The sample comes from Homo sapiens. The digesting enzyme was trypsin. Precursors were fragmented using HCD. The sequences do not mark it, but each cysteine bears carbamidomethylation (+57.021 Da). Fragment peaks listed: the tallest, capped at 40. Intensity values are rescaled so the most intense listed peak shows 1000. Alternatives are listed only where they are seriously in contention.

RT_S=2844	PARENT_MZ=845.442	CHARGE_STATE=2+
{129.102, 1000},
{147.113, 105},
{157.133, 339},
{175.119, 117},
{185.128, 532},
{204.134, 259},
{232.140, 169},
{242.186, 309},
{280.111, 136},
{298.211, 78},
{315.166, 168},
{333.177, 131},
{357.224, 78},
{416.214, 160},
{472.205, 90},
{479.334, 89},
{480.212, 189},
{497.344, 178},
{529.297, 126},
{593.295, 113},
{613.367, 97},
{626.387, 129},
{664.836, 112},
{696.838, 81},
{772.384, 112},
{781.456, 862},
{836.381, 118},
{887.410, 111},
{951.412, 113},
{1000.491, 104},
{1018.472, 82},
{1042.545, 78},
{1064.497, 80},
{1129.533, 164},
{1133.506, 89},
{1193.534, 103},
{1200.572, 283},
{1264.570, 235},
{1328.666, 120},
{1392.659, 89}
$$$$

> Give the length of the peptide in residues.
It contains 15 residues.

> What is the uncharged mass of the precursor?
From (m/z − 1.00728) × 2 we get 1688.869 Da.

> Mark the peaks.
[(147.11, "y1 +K"), (204.13, "y2 +G"), (333.18, "y3 +E"), (480.21, "y4 +M(ox)"), (593.30, "y5 +L"), (836.38, "y7 +NE"), (951.41, "y8 +D"), (1064.50, "y9 +L"), (1193.53, "y10 +E"), (1264.57, "y11 +A"), (1392.66, "y12 +K"), (696.84, "y12^2"), (185.13, "b2 +AL"), (298.21, "b3 +I"), (497.34, "b5 +KA"), (626.39, "b6 +E"), (772.38, "b14^2"), (129.10, "y1-H2O"), (315.17, "y3-H2O"), (416.21, "y4-CH4SO"), (529.30, "y5-CH4SO"), (887.41, "y8-CH4SO"), (1000.49, "y9-CH4SO"), (1129.53, "y10-CH4SO"), (1200.57, "y11-CH4SO"), (1328.67, "y12-CH4SO"), (664.84, "y12-CH4SO^2"), (479.33, "b5-H2O"), (157.13, "a2"), (242.19, "int IK"), (472.21, "int ELDN")]

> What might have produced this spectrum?
ALIKAELDNELM(ox)EGK
P(correct): 99%

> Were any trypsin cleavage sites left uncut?
1 missed: after K4.